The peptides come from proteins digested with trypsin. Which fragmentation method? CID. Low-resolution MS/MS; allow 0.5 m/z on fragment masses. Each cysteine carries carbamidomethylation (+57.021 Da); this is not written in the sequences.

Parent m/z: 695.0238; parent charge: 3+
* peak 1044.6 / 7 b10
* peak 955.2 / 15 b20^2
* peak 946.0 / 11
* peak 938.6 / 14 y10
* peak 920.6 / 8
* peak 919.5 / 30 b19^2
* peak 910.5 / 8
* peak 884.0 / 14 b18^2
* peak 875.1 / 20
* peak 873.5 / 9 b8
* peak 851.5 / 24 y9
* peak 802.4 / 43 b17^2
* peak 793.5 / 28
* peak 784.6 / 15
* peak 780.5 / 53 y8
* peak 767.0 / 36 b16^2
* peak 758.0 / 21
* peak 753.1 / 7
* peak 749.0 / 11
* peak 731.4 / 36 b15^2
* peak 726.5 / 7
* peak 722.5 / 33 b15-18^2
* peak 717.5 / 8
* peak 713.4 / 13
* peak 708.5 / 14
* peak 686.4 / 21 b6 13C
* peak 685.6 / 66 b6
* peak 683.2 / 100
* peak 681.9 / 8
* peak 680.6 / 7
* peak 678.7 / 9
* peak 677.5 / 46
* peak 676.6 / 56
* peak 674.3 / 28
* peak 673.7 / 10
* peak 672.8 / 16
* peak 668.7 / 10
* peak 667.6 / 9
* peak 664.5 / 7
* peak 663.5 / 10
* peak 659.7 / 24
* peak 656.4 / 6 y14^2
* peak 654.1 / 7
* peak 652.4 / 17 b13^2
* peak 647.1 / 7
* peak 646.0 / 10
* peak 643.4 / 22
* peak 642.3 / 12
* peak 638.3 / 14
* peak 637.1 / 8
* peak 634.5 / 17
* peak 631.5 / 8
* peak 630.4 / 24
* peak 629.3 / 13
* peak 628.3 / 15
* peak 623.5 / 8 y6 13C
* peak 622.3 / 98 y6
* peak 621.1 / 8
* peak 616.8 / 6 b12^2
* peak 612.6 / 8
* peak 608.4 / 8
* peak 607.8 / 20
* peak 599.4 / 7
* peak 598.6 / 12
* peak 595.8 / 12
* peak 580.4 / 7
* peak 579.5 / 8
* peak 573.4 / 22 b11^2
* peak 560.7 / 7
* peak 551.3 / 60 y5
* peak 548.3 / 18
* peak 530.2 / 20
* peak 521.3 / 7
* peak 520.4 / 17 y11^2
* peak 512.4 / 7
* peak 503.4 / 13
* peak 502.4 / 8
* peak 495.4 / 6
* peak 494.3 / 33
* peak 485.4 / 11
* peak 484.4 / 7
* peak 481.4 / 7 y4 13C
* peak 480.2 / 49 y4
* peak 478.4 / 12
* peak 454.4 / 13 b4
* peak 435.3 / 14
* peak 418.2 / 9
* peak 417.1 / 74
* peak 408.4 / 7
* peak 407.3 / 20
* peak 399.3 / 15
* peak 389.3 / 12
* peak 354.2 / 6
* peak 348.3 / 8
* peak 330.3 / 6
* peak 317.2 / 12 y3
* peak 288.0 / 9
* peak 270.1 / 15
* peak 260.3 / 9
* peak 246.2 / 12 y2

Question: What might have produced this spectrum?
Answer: KIVICASTGNTSASAAAYAAR
How sure: firm
Could also be: none